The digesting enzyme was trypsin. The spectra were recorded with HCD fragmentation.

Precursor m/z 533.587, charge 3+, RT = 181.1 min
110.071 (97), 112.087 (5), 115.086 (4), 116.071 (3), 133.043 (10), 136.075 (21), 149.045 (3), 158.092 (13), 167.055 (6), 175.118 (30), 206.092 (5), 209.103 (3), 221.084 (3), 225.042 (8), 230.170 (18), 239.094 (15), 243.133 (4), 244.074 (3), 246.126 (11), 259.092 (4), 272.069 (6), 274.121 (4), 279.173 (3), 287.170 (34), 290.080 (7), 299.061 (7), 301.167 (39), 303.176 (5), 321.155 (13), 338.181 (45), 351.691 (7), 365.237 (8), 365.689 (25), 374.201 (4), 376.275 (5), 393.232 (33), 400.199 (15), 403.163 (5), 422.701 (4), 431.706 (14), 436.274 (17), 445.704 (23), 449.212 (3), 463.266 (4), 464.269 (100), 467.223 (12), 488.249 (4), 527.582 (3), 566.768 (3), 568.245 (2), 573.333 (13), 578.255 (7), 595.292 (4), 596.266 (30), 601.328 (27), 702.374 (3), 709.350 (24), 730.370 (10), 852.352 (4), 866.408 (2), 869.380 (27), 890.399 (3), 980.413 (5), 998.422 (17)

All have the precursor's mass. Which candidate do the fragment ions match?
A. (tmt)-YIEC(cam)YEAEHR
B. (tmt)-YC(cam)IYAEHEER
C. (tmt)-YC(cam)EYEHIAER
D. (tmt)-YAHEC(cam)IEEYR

D

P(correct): 99%
Peak identities:
- 175.118: y1
- 338.181: y2
- 467.223: y3
- 596.266: y4
- 709.350: y5
- 869.380: y6
- 998.422: y7
- 568.245: y8²⁺
- 393.232: b1
- 464.269: b2
- 601.328: b3
- 301.167: b3²⁺
- 730.370: b4
- 365.689: b4²⁺
- 890.399: b5
- 445.704: b5²⁺
- 566.768: b7²⁺
- 158.092: y1-NH3
- 321.155: y2-NH3
- 449.212: y3-H2O
- 578.255: y4-H2O
- 852.352: y6-NH3
- 980.413: y7-H2O
- 365.237: a1
- 436.274: a2
- 573.333: a3
- 702.374: a4
- 527.582: precursor-H2O³⁺
- 209.103: internal AH
- 243.133: internal IE
- 246.126: internal C(cam)I-CO
- 259.092: internal EE
- 272.069: internal EC(cam)-H2O
- 274.121: internal C(cam)I
- 290.080: internal EC(cam)
- 403.163: internal EC(cam)I
- 110.071: H immonium
- 112.087: R-NH3 immonium
- 133.043: C(cam) immonium
- 136.075: Y immonium
- 230.170: tag ion